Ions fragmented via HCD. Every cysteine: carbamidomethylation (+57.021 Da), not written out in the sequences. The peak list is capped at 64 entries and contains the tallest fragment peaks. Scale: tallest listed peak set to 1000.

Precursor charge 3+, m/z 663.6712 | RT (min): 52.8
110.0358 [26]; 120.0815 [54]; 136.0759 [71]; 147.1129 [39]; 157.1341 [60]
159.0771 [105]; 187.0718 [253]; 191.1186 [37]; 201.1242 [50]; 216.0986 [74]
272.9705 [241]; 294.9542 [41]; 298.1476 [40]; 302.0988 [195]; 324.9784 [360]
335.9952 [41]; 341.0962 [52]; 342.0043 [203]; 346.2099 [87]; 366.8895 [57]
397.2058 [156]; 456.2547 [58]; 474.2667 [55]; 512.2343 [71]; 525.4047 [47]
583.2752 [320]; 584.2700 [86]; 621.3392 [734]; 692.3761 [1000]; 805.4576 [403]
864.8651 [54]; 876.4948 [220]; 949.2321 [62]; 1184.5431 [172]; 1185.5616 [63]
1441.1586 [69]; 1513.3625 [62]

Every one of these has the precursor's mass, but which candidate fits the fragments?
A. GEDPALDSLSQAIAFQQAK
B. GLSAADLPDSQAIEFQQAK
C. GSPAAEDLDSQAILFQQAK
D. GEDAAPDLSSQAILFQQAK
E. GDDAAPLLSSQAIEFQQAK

Selected: A, GEDPALDSLSQAIAFQQAK.

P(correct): 0.99
Fragment assignments:
ion	m/z
immonium F	120.0815
y1	147.1129
a2	159.0771
b2	187.0718
y2-NH3	201.1242
internal-SQ	216.0986
b3	302.0988
y3	346.2099
internal-DPAL	397.2058
y4-H2O	456.2547
y4	474.2667
b6	583.2752
y5	621.3392
y6	692.3761
y7	805.4576
y8	876.4948
b12	1184.5431